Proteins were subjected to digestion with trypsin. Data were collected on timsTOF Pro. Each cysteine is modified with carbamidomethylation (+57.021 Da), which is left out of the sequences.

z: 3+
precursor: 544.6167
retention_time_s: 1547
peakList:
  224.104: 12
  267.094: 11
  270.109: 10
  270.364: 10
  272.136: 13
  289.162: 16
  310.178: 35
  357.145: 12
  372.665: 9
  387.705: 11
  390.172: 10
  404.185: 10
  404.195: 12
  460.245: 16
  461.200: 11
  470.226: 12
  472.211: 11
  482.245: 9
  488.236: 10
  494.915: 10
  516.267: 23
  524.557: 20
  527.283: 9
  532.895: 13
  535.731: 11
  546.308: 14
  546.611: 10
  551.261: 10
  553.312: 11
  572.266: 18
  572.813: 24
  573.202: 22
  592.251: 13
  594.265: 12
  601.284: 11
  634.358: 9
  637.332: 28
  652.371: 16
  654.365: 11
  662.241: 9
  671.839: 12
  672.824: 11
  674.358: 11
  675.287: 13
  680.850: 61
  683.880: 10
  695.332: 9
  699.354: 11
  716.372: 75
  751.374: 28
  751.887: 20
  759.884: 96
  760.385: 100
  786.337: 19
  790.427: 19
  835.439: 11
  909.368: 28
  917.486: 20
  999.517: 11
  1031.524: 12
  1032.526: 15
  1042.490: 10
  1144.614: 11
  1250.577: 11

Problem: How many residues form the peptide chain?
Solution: The peptide is 14 residues long.

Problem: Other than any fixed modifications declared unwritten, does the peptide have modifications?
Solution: Nope.

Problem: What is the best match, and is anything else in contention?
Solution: {"ISASELNQHVDKYK": 0.99}

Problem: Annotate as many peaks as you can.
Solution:
ion	m/z
y2 +YK	310.178
y5 +VDK	652.371
y7 +QH	917.486
y8 +N	1031.524
y8(2+)	516.267
y9 +L	1144.614
y9(2+)	572.813
y10(2+) +E	637.332
y11(2+) +S	680.850
y12(2+) +A	716.372
y13(2+) +S	759.884
b5	488.236
y5-H2O	634.358
y11-H2O(2+)	671.839
y13-NH3(2+)	751.374
b5-H2O	470.226
a5	460.245
y13(2+) M+1	760.385
y8 M+1	1032.526

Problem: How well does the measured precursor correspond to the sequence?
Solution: The theoretical value, m/z 544.6178, yields a relative error of -2.0 ppm.

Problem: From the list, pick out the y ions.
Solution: y2, y5, y7, y8, y9, y10, y11, y12 and y13.

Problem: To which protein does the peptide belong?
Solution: AAA+ ATPase domain-containing protein (EDS130_LOCUS30510, A0A815DJQ3, Adineta ricciae), residues 1048 to 1061 (not unique: other genes encoding it, 3).

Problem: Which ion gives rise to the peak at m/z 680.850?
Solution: Peak at m/z 680.850, assigned y11(2+): the last 11 residues (SELNQHVDKYK), charge 2+.